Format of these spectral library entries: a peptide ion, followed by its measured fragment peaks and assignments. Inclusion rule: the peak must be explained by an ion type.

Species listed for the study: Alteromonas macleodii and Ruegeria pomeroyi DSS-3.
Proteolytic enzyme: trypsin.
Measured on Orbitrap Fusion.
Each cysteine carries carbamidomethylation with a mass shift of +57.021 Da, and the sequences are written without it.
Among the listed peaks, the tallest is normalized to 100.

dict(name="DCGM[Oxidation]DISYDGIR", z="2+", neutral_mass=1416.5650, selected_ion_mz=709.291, peak_mz=np.array([158.092, 175.119, 201.123, 205.064, 248.070, 263.069, 276.065, 288.202, 315.075, 320.091, 328.196, 333.086, 345.224, 365.095, 443.225, 460.252, 480.122, 531.148, 595.149, 623.315, 823.430, 938.456, 1021.495, 1078.515, 1085.488, 1142.514]), RelativeIntensity=np.array([7, 50, 5, 10, 14, 6, 29, 5, 5, 18, 5, 35, 100, 5, 6, 20, 17, 9, 14, 27, 47, 63, 13, 58, 8, 26]), ann=["y1-NH3", "y1", "internal IS", "internal GM[Oxidation]", "a2", "internal M[Oxidation]D", "b2", "y2", "b3-H2O", "internal GM[Oxidation]D", "y3-NH3", "b3", "y3", "internal CGM[Oxidation]", "y4-NH3", "y4", "b4", "b5-CH4SO", "b5", "y5", "y7", "y8", "y9-CH4SO", "y10-CH4SO", "y9", "y10"])
Estimated probability: 0.99

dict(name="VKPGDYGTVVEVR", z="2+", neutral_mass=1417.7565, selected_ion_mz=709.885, peak_mz=np.array([155.081, 158.092, 175.119, 211.144, 228.170, 257.160, 270.108, 274.187, 403.232, 433.172, 490.192, 502.299, 587.298, 591.241, 596.303, 601.366, 651.347, 651.841, 660.350, 702.413, 741.421, 759.435, 922.498, 1019.507, 1037.524, 1076.535, 1094.546, 1145.592, 1173.589, 1174.578, 1191.599]), RelativeIntensity=np.array([8, 2, 10, 2, 11, 2, 32, 28, 5, 7, 3, 10, 9, 2, 65, 8, 1, 2, 13, 9, 2, 31, 30, 1, 15, 2, 31, 1, 2, 3, 100]), ann=["internal PG", "y1-NH3", "y1", "b2-NH3", "b2", "y2-NH3", "internal PGD", "y2", "y3", "internal PGDY", "internal PGDYG", "y4", "y11-H2O 2+", "internal PGDYGT", "y11 2+", "y5", "y12-H2O 2+", "y12-NH3 2+", "y12 2+", "y6", "y7-H2O", "y7", "y8", "y9-H2O", "y9", "y10-H2O", "y10", "b11", "y11-H2O", "y11-NH3", "y11"])
Estimated probability: 0.99